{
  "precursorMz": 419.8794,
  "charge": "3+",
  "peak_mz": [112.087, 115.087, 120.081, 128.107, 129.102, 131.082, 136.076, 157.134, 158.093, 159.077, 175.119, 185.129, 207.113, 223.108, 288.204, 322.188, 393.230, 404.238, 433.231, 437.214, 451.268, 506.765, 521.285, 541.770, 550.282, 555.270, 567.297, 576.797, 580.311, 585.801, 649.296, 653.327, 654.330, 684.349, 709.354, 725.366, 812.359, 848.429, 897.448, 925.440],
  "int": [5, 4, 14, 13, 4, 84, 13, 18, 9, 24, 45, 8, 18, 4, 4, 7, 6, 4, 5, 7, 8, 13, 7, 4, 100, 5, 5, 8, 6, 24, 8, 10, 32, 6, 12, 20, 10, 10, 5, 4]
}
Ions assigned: y_1+ 175.119, y_2+ 288.204, y_3+ 451.268, y_4+ 580.311, y_5+ 709.354, y_6++ 433.231, y_7++ 506.765, y_8++ 550.282, y_9++ 585.801, b_2+ 159.077, y_1-NH3+ 158.093, y_6-NH3+ 848.429, y_8-NH3++ 541.770, y_9-H2O++ 576.797, a_2+ 131.082, imm. R-NH3 112.087, imm. F 120.081, imm. Y 136.076
Top candidate: SASFREEYIR
Probability correct: 0.99
Modified residues: none; Molecular formula: C55H84N16O18; Calculated monoisotopic mass: 1256.6149 Da; Error: +1.1 ppm; Backbone bonds with an ion: 9 of 9; Source protein: Plasminogen activator inhibitor 2 (SERPINB2, P05120); Protein positions: 134-143; Organism: Homo sapiens; Observed mass: 1256.616 Da; Order not shown by the fragments: none

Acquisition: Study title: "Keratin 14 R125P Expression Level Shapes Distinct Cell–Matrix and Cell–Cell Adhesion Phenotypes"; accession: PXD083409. Taxon: Homo sapiens. The proteins underwent trypsin digestion. MS instrument: Q Exactive HF.